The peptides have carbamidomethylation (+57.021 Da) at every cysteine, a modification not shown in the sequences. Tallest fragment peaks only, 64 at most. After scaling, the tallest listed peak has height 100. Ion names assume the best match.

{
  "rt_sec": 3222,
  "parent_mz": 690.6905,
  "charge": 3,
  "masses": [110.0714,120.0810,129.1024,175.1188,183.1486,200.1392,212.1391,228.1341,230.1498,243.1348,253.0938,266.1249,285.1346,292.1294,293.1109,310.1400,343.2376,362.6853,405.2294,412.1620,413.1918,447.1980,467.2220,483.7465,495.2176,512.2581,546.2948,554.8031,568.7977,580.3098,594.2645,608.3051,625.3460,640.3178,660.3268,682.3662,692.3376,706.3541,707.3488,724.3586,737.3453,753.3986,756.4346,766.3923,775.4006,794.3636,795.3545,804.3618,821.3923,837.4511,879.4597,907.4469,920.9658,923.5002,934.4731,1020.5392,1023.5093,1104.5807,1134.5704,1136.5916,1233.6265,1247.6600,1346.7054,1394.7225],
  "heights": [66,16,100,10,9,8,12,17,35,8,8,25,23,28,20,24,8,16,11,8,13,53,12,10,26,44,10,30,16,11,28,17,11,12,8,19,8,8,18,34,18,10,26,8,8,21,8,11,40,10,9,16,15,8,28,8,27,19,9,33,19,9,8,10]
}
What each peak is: {"310.1400": "y2 +QY", "447.1980": "y3 +H", "594.2645": "y4 +F", "707.3488": "y5 +I", "821.3923": "y6 +N", "934.4731": "y7 +I", "1104.5807": "y9 +GI", "1233.6265": "y10 +E", "1346.7054": "y11 +L", "920.9658": "y15 2+", "230.1498": "b2 +TK", "343.2376": "b3 +L", "724.3586": "b6 +EDH", "362.6853": "b6 2+", "837.4511": "b7 +L", "483.7465": "b8 2+ +E", "1023.5093": "b9 +G", "512.2581": "b9 2+", "1136.5916": "b10 +I", "568.7977": "b10 2+", "625.3460": "b11 2+ +I", "682.3662": "b12 2+ +N", "292.1294": "y2-H2O", "293.1109": "y2-NH3", "804.3618": "y6-NH3", "608.3051": "y10-H2O 2+", "212.1391": "b2-H2O", "706.3541": "b6-H2O", "200.1392": "int IN-CO", "228.1341": "int IN", "243.1348": "int LE", "253.0938": "int DH", "266.1249": "int HQ", "285.1346": "int FH", "413.1918": "int FHQ", "495.2176": "int LEDH", "110.0714": "imm H", "120.0810": "imm F"}
Match: TKLEDHLEGIINIFHQY
Estimated probability: 0.99
PTMs: none | Intensity explained: 67% | Bonds covered: 12 of 16 | Source protein: Protein S100-A12 (S100A12, P79105) | Residues: 2-18 | Taxon: Bos taurus | Precursor neutral mass: 2069.050 Da | Order not fixed by the main ion series: T1-K2, E4-H6, Q16-Y17

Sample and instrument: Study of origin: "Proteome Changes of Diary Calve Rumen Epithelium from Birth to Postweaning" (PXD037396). Sample organism: Bos taurus. Sample details: strain: Holstein; material: rumen epithelium. Cleavage enzyme: trypsin. Peptides were fragmented with HCD and the spectra were recorded on Q Exactive HF.